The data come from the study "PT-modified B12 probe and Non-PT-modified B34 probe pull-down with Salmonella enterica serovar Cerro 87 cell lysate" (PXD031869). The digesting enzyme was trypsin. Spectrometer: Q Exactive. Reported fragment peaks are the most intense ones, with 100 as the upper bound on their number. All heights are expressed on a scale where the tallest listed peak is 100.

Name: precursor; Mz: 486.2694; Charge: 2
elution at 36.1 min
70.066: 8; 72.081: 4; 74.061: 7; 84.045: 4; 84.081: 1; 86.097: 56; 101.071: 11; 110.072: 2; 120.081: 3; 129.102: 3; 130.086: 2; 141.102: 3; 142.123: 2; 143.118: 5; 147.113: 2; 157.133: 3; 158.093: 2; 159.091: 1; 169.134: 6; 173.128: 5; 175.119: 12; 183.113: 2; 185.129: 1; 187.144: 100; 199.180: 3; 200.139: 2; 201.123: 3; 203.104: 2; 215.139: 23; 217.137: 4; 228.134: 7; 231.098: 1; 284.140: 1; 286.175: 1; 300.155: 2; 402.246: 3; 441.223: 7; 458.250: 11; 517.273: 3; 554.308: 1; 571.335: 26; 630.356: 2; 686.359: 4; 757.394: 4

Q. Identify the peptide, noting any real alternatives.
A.
#1 TLADLPWR	very high, 99%

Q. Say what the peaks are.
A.
mz,ion
187.144,a2+
86.097,Imm-L/I
571.335,y4+
215.139,b2+
175.119,y1+
458.250,y3+
70.066,Imm-P
74.061,a1+
441.223,y3-NH3+
686.359,y5+
757.394,y6+
157.133,internal LA-CO
158.093,y1-NH3+
300.155,internal LAD
284.140,internal PW
286.175,b3+
185.129,internal LA
159.091,Imm-W
554.308,y4-NH3+

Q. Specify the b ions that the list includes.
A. b2 and b3.